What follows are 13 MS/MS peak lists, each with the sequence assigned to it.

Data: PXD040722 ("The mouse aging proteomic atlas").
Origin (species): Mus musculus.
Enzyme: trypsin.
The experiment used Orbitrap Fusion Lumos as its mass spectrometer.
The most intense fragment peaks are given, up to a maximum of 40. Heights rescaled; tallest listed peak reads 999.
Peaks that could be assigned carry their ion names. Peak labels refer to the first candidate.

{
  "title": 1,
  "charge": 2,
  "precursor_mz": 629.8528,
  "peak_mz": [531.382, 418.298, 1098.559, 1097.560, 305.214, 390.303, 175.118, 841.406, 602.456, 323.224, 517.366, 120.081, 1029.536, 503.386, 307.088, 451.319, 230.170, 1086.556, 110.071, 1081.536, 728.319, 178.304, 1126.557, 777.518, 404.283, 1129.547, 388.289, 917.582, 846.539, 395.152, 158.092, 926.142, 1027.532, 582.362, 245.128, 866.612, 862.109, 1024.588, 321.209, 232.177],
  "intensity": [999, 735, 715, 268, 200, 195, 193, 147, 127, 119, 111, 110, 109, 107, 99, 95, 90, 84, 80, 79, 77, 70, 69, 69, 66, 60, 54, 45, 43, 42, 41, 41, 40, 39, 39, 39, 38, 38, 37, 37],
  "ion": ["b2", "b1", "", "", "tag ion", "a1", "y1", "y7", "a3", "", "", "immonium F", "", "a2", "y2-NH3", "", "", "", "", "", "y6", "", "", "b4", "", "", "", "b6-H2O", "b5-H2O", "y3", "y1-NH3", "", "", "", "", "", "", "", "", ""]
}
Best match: [+304.2071]-IIVFSAC[+45.9877]R
Confidence: 0.90

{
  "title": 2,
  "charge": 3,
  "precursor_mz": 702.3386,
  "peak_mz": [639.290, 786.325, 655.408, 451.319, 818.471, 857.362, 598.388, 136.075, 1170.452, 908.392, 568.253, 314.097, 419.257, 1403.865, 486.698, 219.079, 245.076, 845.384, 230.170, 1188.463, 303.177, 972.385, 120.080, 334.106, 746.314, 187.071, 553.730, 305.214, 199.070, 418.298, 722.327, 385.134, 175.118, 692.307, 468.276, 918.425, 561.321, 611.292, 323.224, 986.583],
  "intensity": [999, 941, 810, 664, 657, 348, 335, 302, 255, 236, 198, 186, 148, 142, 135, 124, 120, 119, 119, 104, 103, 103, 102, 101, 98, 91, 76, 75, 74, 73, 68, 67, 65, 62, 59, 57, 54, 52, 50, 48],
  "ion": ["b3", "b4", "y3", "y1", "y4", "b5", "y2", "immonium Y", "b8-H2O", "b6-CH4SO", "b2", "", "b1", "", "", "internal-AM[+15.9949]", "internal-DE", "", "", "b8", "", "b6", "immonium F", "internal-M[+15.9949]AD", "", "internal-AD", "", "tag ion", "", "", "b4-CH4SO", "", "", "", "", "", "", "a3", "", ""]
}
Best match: [+304.2071]-NC[+45.9877]AM[+15.9949]ADESVYGFK[+304.2071]
Confidence: 0.90

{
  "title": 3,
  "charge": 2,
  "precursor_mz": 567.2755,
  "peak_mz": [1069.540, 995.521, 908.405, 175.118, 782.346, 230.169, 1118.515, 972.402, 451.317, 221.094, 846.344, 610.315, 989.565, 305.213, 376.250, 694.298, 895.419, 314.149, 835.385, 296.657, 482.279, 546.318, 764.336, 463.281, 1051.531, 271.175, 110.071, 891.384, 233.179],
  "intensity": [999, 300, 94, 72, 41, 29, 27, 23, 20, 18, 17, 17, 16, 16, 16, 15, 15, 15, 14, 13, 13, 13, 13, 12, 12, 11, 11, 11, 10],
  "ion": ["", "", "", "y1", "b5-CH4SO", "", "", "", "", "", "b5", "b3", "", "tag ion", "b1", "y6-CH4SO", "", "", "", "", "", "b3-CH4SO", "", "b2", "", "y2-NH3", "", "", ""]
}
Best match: [+304.2071]-ASM[+15.9949]C[+45.9877]SIR
Confidence: 0.90

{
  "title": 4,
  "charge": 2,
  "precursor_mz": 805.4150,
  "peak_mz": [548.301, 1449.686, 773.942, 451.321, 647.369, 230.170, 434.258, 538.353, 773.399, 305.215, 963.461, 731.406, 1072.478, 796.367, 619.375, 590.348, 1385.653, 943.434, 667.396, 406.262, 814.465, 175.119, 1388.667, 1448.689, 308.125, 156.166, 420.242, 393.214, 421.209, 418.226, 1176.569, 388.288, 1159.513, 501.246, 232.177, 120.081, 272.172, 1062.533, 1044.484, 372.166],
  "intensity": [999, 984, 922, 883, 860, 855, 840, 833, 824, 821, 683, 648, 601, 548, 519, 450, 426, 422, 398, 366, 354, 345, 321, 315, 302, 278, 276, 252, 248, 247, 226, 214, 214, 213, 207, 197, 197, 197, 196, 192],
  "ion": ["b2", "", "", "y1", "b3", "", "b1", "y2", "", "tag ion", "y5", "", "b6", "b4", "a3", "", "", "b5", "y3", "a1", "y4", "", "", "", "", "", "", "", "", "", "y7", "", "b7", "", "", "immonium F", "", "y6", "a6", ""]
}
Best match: [+304.2071]-ENVC[+45.9877]FESK[+304.2071]
Confidence: 0.90

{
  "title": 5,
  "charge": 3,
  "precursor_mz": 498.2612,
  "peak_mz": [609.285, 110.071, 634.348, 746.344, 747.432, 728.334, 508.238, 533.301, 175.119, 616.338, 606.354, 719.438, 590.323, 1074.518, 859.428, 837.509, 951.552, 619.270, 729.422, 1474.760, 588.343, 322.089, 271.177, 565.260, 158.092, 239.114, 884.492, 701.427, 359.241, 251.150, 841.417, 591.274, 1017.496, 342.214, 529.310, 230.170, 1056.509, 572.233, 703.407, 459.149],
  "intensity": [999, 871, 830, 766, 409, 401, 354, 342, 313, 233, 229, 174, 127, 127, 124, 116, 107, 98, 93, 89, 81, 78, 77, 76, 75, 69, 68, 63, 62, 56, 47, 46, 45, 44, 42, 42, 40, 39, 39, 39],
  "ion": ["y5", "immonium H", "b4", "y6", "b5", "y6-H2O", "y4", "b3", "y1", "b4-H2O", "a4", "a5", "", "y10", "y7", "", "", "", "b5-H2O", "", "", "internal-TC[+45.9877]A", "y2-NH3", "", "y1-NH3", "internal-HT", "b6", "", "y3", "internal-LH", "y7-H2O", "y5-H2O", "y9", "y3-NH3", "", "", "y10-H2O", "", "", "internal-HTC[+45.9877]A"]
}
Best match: [+304.2071]-NGGTLHTC[+45.9877]ALR
Confidence: 0.90

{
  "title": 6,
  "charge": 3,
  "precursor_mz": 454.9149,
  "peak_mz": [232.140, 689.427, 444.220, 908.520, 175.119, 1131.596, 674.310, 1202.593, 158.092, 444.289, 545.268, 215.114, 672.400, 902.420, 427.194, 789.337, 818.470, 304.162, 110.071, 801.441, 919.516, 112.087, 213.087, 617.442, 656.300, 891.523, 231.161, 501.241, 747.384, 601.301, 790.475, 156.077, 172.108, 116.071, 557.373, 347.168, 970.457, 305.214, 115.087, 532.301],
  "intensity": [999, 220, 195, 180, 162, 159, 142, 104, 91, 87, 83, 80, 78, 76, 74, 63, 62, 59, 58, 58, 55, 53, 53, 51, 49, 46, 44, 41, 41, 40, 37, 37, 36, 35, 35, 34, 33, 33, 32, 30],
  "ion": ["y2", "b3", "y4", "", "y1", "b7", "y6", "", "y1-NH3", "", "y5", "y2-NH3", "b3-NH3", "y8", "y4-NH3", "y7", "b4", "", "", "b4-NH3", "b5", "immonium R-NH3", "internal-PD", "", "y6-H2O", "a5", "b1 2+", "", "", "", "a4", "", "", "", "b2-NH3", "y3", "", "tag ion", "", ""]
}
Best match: [+304.2071]-RLDETPDGR
Confidence: 0.99
Order taken from the database: none

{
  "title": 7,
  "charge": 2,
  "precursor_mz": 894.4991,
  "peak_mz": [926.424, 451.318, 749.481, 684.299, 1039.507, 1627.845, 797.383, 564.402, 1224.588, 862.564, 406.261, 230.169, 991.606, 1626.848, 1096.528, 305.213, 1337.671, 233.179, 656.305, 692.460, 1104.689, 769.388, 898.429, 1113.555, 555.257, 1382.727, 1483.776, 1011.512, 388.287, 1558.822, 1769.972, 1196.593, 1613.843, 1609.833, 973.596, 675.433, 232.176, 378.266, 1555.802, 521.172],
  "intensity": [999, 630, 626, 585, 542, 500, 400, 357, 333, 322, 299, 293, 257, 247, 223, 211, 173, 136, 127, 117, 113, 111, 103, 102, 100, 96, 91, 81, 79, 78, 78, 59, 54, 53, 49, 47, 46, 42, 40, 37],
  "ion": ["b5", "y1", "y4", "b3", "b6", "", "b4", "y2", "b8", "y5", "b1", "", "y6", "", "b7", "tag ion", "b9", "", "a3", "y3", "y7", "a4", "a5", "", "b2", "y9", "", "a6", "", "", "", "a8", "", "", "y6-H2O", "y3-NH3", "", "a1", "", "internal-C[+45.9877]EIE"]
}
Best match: [+304.2071]-TC[+45.9877]EIEIGQLK[+304.2071]
Confidence: 0.90

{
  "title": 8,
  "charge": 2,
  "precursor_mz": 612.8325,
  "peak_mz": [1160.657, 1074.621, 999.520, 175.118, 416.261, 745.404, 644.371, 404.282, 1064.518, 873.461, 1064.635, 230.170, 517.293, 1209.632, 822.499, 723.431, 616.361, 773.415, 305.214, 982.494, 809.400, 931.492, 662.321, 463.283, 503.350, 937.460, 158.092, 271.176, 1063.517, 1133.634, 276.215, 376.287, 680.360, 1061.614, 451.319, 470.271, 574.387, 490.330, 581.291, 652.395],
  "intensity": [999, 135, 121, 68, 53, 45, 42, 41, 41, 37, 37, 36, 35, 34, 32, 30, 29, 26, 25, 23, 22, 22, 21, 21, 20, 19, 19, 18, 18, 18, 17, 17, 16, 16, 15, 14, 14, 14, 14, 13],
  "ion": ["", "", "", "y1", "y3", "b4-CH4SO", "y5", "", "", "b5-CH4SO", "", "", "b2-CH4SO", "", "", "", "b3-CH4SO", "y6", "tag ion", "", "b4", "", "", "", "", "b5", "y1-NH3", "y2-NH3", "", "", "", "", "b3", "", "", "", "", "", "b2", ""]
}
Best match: [+304.2071]-M[+15.9949]EVEQLR
Confidence: 0.90
Order taken from the database: none

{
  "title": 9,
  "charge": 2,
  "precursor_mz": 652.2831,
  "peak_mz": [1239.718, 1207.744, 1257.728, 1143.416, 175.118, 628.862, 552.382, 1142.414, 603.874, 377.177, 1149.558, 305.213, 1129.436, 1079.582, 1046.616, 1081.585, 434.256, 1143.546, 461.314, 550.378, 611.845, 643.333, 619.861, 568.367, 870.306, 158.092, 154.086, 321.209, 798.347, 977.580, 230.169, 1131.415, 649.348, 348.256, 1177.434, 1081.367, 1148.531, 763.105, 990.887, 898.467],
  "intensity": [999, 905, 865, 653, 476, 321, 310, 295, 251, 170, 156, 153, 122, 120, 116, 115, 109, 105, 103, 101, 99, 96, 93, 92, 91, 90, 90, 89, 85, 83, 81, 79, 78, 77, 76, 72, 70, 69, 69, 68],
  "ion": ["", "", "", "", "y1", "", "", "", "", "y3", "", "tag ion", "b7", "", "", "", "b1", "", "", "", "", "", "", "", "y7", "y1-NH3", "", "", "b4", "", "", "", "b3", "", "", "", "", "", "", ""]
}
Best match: [+304.2071]-ETNC[+45.9877]ESDR
Confidence: 0.90

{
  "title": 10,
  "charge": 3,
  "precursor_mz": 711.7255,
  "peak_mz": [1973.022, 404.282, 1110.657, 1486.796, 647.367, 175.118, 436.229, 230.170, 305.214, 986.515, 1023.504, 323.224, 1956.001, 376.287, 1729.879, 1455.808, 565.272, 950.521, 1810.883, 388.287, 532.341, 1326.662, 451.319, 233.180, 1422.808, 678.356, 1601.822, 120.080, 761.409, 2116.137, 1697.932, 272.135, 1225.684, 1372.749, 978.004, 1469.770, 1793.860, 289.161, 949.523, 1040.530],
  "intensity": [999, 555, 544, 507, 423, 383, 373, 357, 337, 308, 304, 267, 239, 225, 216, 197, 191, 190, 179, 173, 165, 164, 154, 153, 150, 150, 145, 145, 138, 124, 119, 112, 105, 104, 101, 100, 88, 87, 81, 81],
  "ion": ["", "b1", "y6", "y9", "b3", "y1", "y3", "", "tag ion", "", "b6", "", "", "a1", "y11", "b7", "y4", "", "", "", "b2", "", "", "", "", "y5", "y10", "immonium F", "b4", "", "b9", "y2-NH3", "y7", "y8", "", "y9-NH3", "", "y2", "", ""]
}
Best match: [+304.2071]-VQDNFDK[+304.2071]IEFNR
Confidence: 0.99
Order taken from the database: none

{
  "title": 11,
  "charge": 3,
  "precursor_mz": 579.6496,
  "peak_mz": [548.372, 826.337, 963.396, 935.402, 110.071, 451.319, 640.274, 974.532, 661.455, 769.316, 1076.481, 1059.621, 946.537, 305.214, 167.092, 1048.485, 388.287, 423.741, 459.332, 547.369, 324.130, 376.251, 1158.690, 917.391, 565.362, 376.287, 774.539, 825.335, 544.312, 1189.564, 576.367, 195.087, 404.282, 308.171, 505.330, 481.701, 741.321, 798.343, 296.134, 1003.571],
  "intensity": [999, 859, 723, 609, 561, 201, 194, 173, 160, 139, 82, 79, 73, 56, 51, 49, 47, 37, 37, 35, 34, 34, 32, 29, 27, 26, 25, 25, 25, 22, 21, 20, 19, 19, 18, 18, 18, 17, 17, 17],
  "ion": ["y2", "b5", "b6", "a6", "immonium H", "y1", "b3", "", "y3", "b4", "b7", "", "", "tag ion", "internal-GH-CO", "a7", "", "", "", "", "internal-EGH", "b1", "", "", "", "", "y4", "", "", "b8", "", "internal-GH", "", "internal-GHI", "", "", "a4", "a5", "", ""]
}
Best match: [+304.2071]-AC[+45.9877]DEGHIIPK[+304.2071]
Confidence: 0.90

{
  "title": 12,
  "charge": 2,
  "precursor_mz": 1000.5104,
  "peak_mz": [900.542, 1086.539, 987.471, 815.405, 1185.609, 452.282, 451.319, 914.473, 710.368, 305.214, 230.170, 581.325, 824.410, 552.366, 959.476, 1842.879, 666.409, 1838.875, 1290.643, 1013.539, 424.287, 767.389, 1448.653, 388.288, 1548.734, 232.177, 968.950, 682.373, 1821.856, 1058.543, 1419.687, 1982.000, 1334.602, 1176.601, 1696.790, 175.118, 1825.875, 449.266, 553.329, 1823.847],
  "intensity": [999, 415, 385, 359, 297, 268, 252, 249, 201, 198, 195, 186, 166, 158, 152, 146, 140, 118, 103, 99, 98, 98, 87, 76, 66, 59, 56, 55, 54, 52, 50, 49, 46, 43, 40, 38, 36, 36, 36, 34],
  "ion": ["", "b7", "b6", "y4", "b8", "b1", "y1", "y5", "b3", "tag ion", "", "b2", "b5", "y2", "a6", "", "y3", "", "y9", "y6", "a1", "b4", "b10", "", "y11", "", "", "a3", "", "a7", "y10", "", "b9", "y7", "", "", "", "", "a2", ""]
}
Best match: [+304.2071]-FEEGGYVVC[+45.9877]NTK[+304.2071]
Confidence: 0.90

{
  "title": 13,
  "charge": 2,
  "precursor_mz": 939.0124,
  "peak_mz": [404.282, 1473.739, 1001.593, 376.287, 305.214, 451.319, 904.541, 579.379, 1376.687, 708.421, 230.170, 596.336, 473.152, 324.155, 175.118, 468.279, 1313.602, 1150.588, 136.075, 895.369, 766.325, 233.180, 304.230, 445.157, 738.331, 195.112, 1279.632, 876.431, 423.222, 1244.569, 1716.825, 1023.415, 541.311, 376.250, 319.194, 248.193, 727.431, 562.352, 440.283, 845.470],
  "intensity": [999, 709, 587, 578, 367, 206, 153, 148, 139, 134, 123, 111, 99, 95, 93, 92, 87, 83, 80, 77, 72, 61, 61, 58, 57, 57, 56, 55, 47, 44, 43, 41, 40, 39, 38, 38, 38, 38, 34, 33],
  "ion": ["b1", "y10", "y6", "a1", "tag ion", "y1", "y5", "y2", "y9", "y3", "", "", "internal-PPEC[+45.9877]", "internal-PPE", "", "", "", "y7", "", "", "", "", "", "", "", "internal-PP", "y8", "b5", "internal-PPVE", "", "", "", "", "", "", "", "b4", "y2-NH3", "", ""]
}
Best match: [+304.2071]-VPPEC[+45.9877]PPVEQK[+304.2071]
Confidence: 0.90